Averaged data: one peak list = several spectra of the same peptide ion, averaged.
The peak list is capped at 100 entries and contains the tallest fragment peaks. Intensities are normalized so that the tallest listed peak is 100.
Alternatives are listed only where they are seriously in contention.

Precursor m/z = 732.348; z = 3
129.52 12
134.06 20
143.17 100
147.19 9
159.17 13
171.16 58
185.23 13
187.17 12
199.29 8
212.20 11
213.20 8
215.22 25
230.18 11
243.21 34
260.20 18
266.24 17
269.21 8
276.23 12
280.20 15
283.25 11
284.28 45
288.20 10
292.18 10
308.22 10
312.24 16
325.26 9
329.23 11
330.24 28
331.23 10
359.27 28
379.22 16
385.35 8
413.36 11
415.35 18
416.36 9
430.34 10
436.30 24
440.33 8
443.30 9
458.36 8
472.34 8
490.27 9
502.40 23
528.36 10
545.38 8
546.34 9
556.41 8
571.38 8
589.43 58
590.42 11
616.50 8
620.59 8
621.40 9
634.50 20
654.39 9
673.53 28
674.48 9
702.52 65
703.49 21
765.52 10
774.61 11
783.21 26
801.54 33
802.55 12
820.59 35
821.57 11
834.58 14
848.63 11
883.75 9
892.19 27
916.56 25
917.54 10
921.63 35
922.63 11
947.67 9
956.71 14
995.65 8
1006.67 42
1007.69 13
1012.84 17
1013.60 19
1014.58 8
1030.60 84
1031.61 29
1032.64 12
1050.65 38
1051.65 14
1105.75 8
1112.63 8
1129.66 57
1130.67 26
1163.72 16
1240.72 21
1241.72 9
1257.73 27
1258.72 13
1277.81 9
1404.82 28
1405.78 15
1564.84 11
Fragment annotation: 147.19 y1, 415.35 y3, 502.40 y4, 589.43 y5, 702.52 y6, 801.54 y7, 916.56 y8, 1030.60 y9, 1129.66 y10, 1257.73 y11, 1404.82 y12, 1564.84 y13, 783.21 y13^2, 848.63 y14^2, 892.19 y15^2, 171.16 b2, 413.36 b4, 199.29 y3-18^2, 571.38 y5-18, 1112.63 y10-17, 556.41 y10-18^2, 1240.72 y11-17, 143.17 a2, 385.35 a4, 472.34 a5, 266.24 b3-18 or y2-18, 284.28 y2 or b3, 947.67 b17-18^2 or y16-18^2, 956.71 y16^2 or b17^2, 590.42 y5 M+1, 703.49 y6 M+1, 802.55 y7 M+1, 917.54 y8 M+1, 1031.61 y9 M+1, 1130.67 y10 M+1, 1241.72 y11-17 M+1, 1258.72 y11 M+1, 1405.78 y12 M+1
Rank 1: AVLESMC(cam)FQVNDVLSSMHK (near certain, 99%)
Molecular formula: C93H151N25O30S3
Order not fixed by the main ion series: A1-V2, L3-E4, M17-H18

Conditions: Source species: Zea mays. Fragmentation technique: HCD. The fragment scans are low resolution (about ±0.5 m/z).